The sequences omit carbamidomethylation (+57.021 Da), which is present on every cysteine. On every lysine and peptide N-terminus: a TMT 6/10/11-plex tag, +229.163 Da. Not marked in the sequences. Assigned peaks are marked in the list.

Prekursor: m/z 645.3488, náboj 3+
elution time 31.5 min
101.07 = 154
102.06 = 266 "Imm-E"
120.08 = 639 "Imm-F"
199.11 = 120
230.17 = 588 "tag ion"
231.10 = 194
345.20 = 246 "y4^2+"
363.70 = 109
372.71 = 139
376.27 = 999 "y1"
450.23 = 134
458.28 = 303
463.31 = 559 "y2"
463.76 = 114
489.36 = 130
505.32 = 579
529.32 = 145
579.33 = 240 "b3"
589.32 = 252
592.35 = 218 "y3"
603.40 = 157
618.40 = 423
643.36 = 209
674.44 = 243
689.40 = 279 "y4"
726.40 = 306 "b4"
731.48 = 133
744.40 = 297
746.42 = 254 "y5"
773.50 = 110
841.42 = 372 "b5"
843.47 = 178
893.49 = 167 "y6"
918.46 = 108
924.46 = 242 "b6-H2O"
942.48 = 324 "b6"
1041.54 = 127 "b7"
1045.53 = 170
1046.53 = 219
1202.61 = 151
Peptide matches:
* TFTFDTVFGPESK (secure)
Mods: only the fixed ones; Elemental formula: C85[13C]8H138N16[15N]2O26; Precursor mass error: +0.4 ppm; Intensity explained: 55%; Cleavages seen: 10 of 12; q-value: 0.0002; Observed mass: 1933.025 Da; Order not fixed by the main ion series: T1-T3

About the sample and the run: The specimen is from Gallus gallus. Sample conditions: strain: specific-pathogen-free chicken; material: bursa of Fabricius; fraction: 5. The peptides come from proteins digested with trypsin. Note that the data were acquired on Q Exactive Plus with HCD fragmentation.